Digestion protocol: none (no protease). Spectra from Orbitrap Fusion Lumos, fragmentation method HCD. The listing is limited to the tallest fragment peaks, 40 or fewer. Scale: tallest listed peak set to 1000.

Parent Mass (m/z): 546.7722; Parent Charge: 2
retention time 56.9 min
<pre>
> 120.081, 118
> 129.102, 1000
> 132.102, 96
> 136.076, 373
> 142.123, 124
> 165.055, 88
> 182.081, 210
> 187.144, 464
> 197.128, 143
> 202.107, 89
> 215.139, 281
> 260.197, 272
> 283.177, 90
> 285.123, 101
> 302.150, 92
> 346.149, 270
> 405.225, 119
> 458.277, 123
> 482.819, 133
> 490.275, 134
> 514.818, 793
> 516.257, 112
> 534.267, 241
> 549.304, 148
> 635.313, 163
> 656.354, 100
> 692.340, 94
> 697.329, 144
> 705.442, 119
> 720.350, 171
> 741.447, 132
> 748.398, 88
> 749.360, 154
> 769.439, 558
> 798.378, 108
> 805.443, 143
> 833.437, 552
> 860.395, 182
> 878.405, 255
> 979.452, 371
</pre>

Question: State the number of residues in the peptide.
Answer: Number of residues: 9.

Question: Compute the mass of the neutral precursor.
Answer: The m/z less the proton mass (1.00728), all multiplied by 2, is 1091.530 Da.

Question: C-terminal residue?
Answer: Tyrosine, i.e. Y.

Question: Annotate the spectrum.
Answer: y1 +Y 182.081, y5 692.340, y6 +G 749.360, y7 +E 878.405, y8 +T 979.452, b2 +LT 215.139, b6 635.313, b7 +L 748.398, y7-18 860.395, b2-18 197.128, a2 187.144, internal GPHL 405.225, Y immonium 136.076

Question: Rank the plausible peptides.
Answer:
* LTEGPHLYY (confidence 99%)

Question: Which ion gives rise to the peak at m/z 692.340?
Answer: What appears at m/z 692.340 is y5, namely the last 5 residues (PHLYY), charge 1+.